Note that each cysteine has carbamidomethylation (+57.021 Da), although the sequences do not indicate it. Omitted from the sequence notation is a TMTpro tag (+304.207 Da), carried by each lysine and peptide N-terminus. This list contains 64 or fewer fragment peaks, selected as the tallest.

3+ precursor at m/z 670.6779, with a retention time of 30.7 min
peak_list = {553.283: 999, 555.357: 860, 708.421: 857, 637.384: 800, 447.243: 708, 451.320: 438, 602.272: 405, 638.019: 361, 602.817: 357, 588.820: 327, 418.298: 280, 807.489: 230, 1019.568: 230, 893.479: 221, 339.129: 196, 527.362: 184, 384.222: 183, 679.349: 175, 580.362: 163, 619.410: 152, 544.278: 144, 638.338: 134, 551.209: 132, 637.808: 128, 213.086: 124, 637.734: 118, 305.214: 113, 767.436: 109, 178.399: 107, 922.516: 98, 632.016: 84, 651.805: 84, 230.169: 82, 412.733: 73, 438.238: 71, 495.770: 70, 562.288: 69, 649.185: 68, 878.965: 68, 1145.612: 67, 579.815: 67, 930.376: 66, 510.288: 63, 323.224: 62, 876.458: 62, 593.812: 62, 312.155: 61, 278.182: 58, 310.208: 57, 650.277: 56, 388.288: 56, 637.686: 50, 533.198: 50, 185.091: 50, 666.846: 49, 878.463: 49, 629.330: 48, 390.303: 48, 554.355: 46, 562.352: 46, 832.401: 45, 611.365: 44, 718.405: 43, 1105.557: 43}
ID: LHPDGS[Phospho]PDVAGEK [0.99]
PTMs: phosphorylation on S6
Theoretical neutral mass: 2009.0116 Da
Mass error: +0.1 ppm
Backbone bonds with an ion: 11 of 12
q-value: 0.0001
From protein: Treslin (TICRR, Q7Z2Z1)
Protein positions: 594-606
Peaks accounted for: y(1) 451.320 | y(2) 580.362 | y(3) 637.384 | y(4) 708.421 | y(5) 807.489 | y(6) 922.516 | y(7) 1019.568 | y(7)(2+) 510.288 | b(1) 418.298 | b(2) 555.357 | b(2)(2+) 278.182 | b(4) 767.436 | b(4)(2+) 384.222 | b(5)(2+) 412.733 | b(8)(2+) 602.272 | b(9)(2+) 651.805 | y(2)-18 562.352 | y(9)-98 1145.612 | y(11)-98(2+) 679.349 | b(6)-98 893.479 | b(6)-98(2+) 447.243 | b(7)-98(2+) 495.770 | b(8)-98 1105.557 | b(8)-98(2+) 553.283 | b(9)-98(2+) 602.817 | b(10)-98(2+) 638.338 | b(11)-98(2+) 666.846 | a(1) 390.303 | a(2) 527.362 | precursor-98(3+) 638.019 | int. PD-28 185.091 | int. PD 213.086 | int. PDV 312.155 | int. PDGS[Phospho]PD 649.185 | cleaved tag 305.214

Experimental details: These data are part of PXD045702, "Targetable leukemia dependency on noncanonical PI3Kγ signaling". The sample was obtained from Homo sapiens. Urea lysis, reduction/alkylation, LysC/trypsin digestion, TMTpro-18plex labelling, Fe-NTA phosphopeptide enrichment (mini-phos), StageTip desalting; nanoLC on Accucore C18 column, Orbitrap Fusion Lumos with FAIMSpro, high-resolution MS2. Sample conditions: extract: phosphopeptide enrichment (Fe-NTA). The digestion used trypsin. Fragmentation by HCD; spectra measured on Orbitrap Fusion Lumos.